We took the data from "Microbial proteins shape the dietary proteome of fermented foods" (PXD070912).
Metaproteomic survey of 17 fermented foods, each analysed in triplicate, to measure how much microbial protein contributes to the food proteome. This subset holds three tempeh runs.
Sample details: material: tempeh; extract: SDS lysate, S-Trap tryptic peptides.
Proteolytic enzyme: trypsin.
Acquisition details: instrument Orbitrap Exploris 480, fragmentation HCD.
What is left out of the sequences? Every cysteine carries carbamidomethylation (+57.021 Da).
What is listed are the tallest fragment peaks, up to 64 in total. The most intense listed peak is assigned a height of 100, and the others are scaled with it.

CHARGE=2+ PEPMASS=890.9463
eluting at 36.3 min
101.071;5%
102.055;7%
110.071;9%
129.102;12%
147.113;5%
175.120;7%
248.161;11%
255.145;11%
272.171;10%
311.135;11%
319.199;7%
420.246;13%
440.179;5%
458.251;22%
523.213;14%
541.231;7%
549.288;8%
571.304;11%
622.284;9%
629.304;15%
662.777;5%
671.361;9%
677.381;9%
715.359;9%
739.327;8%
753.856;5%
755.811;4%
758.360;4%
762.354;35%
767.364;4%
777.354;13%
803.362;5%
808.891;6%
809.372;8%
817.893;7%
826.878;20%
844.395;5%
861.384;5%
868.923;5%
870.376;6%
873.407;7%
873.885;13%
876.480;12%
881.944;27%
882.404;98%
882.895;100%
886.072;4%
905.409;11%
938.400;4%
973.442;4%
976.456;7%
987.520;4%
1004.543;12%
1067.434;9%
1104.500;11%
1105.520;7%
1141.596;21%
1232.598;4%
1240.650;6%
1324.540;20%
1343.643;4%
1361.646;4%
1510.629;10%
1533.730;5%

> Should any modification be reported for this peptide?
Yes. Present: cyclisation to pyroglutamate on the N-terminus.

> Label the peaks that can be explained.
y1 (147.113), y2 (248.161), y3 (319.199), y4 (420.246), y5 (549.288), y6 (677.381), y8 (876.480), y9 (1004.543), y10 (1141.596), y10++ (571.304), y12++ (671.361), b3 (311.135), b4 (440.179), b5 (541.231), b7 (777.354), b8 (905.409), b9 (976.456), b10 (1104.500), b11 (1232.598), b12 (1361.646), b14 (1533.730), b14++ (767.364), b15++ (817.893), y1-H2O (129.102), y9-NH3 (987.520), b5-H2O (523.213), b6-H2O (622.284), b12-H2O (1343.643), b14-H2O++ (758.360), b15-H2O++ (808.891), b15-NH3++ (809.372), precursor-H2O++ (881.944), Q immonium (101.071), E immonium (102.055), H immonium (110.071)

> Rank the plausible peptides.
[Gln->pyro-Glu]-QAQETVHQAQKETATK (prob. 99%)

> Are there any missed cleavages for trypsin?
1, C-terminal to K11.